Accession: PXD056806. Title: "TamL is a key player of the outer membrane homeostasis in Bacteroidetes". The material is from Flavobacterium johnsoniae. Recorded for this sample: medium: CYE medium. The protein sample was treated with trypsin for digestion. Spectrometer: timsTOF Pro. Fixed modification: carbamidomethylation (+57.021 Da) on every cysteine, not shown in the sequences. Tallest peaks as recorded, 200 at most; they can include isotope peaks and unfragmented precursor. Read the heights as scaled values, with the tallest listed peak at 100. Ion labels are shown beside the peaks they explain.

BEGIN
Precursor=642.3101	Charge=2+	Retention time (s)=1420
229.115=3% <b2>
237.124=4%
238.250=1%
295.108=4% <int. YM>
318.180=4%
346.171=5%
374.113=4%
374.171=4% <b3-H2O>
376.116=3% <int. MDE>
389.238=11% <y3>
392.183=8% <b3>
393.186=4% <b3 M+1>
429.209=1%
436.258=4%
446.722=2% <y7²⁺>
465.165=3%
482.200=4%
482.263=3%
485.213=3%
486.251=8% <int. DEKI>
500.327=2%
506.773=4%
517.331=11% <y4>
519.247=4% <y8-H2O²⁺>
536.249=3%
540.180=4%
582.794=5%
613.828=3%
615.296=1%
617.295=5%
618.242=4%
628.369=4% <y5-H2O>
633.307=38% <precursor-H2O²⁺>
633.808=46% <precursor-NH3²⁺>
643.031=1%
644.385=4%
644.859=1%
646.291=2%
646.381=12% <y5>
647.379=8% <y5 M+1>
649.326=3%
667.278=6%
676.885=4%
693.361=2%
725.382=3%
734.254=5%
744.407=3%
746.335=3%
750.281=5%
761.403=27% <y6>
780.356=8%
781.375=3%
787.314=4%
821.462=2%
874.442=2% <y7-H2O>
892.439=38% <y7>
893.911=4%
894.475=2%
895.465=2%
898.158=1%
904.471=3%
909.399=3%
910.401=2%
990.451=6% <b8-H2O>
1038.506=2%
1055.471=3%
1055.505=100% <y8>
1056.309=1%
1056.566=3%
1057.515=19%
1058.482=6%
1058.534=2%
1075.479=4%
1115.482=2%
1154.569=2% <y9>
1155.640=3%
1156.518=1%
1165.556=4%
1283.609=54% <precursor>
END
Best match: EVYMDEKIEK, 0.99
Modified residues: none | Theoretical neutral mass: 1282.6115 Da | Precursor error: -4.6 ppm | Backbone bonds with an ion: 7 of 9 | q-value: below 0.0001 | Measured neutral mass: 1282.606 Da